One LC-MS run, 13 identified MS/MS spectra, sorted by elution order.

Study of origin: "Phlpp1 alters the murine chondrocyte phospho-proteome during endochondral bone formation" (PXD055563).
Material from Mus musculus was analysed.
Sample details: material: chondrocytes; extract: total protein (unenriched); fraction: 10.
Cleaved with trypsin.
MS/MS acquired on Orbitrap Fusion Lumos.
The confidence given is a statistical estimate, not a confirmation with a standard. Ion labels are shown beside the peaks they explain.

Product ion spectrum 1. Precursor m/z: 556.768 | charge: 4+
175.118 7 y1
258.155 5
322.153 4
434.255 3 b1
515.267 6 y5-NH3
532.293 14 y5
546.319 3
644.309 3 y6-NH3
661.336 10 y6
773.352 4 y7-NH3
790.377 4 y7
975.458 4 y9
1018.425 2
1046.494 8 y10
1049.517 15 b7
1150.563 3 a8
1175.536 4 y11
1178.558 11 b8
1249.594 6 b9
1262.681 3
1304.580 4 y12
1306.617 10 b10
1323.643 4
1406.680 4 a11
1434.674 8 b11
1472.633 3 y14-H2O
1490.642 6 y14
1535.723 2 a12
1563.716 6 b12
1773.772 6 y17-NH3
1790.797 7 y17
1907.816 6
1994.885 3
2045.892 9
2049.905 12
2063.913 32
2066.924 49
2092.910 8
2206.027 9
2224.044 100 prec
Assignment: [TMTpro]-EGSRGEEEAGQEEGGSRR, 99%
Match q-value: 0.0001 | Taxon: Mus musculus | Neutral mass: 2223.043 Da

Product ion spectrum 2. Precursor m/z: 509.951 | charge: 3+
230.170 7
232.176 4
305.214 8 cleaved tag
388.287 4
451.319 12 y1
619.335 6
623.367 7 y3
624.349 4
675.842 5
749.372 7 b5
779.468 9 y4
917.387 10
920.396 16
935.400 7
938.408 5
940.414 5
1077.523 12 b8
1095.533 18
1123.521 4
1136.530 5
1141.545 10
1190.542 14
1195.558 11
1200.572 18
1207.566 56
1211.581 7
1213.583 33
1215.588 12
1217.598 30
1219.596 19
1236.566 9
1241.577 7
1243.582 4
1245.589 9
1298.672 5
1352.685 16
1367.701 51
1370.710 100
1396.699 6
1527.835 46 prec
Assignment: [TMTpro]-GSQGDRGDK[TMTpro], 90%
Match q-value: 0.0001 | Taxon: Mus musculus | Neutral mass: 1526.831 Da

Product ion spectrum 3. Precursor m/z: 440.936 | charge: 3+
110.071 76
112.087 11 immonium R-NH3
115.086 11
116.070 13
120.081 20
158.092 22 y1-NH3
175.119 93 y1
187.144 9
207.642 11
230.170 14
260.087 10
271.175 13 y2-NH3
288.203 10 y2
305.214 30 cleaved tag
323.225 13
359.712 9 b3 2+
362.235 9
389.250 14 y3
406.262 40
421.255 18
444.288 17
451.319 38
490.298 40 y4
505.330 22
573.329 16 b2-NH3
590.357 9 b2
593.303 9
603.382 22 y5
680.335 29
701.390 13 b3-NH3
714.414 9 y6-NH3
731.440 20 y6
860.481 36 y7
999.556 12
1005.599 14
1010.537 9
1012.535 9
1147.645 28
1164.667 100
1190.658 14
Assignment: [TMTpro]-REQITTLR, 99%
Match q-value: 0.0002 | Taxon: Mus musculus | Neutral mass: 1319.786 Da

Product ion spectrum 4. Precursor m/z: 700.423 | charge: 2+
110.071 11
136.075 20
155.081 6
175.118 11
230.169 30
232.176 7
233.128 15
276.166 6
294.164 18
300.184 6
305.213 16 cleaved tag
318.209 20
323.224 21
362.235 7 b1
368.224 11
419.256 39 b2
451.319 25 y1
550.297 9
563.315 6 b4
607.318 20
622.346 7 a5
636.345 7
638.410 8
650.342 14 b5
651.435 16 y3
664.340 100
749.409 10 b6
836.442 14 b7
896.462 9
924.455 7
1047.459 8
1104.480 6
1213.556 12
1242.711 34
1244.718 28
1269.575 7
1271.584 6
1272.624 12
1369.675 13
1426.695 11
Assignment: [TMTpro]-GGSGSVSLK[TMTpro], 99%
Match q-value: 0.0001 | Taxon: Mus musculus | Neutral mass: 1398.831 Da

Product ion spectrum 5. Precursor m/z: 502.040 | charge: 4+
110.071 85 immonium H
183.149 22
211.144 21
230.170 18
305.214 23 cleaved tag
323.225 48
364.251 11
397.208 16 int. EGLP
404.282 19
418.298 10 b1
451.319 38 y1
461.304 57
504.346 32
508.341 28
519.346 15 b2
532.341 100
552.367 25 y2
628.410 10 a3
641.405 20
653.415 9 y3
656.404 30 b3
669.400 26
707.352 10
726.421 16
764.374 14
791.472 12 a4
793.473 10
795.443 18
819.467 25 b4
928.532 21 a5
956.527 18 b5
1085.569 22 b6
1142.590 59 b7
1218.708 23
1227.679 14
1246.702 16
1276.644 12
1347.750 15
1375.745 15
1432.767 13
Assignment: [TMTpro]-LTHYHEGLPTTK[TMTpro], 99%
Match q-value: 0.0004 | Neutral mass: 2004.131 Da

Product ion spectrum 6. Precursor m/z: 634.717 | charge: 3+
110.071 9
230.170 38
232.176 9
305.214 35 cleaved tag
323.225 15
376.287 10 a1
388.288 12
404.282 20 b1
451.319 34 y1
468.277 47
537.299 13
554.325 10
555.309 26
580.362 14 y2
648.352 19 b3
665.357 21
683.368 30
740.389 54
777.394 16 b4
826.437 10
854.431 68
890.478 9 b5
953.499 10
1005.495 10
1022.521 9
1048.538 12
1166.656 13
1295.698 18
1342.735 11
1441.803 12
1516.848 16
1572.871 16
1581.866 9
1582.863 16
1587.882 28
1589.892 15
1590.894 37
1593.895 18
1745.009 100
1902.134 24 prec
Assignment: [TMTpro]-VEDELK[TMTpro]EK[TMTpro], 90%
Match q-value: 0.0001 | Taxon: Mus musculus | Neutral mass: 1901.129 Da

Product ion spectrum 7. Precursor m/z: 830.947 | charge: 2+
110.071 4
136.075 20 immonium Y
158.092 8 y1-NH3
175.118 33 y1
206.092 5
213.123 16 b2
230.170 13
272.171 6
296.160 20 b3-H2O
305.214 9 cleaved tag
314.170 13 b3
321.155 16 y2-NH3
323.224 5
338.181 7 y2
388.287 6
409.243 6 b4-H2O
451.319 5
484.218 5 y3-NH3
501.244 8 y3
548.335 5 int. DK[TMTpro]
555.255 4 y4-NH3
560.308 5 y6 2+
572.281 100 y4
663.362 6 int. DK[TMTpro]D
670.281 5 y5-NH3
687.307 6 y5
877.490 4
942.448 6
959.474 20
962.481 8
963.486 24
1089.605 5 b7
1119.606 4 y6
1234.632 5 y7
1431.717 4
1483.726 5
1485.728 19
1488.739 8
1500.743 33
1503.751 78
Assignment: [Acetyl]-AVTLDK[TMTpro]DAYYR, 99%
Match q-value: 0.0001 | Neutral mass: 1659.879 Da

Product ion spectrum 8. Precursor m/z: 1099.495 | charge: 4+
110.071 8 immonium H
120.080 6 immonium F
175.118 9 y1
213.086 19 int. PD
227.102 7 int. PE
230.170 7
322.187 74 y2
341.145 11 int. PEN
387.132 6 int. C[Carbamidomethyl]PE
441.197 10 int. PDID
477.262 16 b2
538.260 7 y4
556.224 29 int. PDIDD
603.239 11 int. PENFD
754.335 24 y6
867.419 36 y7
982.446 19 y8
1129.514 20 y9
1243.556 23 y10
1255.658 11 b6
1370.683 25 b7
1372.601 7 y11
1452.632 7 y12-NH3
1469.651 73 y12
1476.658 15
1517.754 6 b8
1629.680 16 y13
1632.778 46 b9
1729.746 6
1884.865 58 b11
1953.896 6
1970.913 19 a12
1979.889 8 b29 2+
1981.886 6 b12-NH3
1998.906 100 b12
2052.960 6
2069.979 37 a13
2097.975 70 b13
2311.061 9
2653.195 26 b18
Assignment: [TMTpro]-GDAC[Carbamidomethyl]K[TMTpro]DDFDHDNVPDIDDIC[Carbamidomethyl]PENFDISETDFR, 99%
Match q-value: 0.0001 | Taxon: Mus musculus | Neutral mass: 4393.951 Da

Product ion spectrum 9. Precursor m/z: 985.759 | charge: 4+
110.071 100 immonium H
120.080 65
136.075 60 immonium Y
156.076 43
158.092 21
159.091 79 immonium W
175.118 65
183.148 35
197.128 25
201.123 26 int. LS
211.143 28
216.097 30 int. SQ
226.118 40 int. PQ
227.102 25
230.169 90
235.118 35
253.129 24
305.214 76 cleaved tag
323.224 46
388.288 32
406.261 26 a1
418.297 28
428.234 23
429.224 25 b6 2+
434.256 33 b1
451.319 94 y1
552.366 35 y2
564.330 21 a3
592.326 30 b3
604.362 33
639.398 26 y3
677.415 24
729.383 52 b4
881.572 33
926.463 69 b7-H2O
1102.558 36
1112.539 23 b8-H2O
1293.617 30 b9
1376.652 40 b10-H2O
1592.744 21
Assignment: [TMTpro]-EASHAGSWYTASGPQLNAQLEGWLSQVQSTK[TMTpro], 90%
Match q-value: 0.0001 | Taxon: Mus musculus | Neutral mass: 3939.007 Da

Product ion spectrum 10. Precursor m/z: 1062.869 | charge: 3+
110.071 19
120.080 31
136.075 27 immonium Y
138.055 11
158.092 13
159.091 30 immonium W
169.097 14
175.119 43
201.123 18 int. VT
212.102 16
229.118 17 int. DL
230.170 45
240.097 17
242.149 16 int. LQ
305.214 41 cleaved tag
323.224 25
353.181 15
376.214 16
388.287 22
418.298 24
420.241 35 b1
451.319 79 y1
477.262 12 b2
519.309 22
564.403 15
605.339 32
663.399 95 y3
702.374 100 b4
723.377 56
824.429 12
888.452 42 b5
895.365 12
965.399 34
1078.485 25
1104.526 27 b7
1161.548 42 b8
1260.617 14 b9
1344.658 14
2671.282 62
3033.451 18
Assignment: [TMTpro]-DGPQWTDGVTVLQYVDGDLC[Carbamidomethyl]PDK[TMTpro], 90%
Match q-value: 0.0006 | Taxon: Mus musculus | Neutral mass: 3185.585 Da

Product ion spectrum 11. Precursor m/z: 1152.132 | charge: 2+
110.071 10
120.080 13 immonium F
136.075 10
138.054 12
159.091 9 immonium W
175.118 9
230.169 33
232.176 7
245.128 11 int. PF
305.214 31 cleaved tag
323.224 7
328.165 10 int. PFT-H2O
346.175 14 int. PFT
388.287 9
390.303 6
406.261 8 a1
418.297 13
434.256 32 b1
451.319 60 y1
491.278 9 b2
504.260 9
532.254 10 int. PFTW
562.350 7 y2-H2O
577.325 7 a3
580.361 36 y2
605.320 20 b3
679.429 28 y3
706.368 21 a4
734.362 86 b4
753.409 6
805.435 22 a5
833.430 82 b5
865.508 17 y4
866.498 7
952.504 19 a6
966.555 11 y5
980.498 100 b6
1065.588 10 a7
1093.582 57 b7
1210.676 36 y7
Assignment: [TMTpro]-EGNEVFLPFTWVEK[TMTpro], 99%
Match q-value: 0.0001 | Taxon: Mus musculus | Neutral mass: 2302.249 Da

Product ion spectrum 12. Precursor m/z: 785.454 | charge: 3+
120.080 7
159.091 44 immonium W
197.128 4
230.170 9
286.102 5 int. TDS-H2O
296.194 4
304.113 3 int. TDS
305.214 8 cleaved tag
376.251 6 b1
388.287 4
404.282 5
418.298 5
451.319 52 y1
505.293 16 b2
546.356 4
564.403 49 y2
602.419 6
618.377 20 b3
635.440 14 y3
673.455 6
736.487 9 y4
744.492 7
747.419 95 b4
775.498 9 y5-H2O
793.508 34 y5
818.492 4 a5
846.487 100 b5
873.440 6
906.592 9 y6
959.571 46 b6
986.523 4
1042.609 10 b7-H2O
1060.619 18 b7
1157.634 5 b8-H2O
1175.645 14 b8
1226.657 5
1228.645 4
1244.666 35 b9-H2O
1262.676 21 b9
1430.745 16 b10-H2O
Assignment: [TMTpro]-AEIEVLTDSWLGTALK[TMTpro], 99%
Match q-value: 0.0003 | Taxon: Mus musculus | Neutral mass: 2353.340 Da

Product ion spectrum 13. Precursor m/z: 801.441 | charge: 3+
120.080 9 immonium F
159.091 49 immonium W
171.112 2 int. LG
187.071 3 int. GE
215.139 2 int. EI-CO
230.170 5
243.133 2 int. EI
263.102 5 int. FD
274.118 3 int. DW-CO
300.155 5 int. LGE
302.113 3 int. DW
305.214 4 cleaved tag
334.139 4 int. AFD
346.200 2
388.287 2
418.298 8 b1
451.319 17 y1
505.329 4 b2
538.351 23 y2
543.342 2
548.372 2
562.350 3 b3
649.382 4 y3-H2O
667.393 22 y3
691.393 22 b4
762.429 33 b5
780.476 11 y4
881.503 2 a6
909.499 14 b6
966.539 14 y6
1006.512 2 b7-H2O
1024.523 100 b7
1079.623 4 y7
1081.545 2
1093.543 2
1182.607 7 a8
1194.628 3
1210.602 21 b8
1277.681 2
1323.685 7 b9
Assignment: [TMTpro]-LSGEAFDWLLGEIESK[TMTpro], 99%
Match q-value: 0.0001 | Taxon: Mus musculus | Neutral mass: 2401.301 Da